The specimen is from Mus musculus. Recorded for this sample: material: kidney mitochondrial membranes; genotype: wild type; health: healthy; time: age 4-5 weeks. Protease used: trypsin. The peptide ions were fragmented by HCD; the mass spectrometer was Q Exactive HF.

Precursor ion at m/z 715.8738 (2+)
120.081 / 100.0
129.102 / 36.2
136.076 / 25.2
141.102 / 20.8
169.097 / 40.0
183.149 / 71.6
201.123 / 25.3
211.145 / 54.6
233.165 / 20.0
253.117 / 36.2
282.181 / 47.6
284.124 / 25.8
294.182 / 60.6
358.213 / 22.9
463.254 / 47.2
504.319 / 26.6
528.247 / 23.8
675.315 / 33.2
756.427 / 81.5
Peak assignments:
- imm F, 120.081
- int(PA-CO), 141.102
- int(PA), 169.097
- int(PL-CO), 183.149
- int(PL), 211.145
- y(2), 253.117
- int(PAL), 282.181
- int(DPA), 284.124
- int(PPV), 294.182
- int(LFP), 358.213
- y(4), 463.254
- int(PPVPL), 504.319
- b(5), 528.247
- b(6), 675.315
- y(7), 756.427
Leading candidate: MDPALFPPVPLFS
Estimated confidence: strong
Mods: none | Chemical formula: C70H103N13O17S | Precursor mass error: +1.0 ppm | Intensity explained: 87% | Observed mass: 1429.733 Da | Termini: one end was not made by the enzyme | Residues the ladder does not order: M1-L5, P7-V9, P10-L11, F12-S13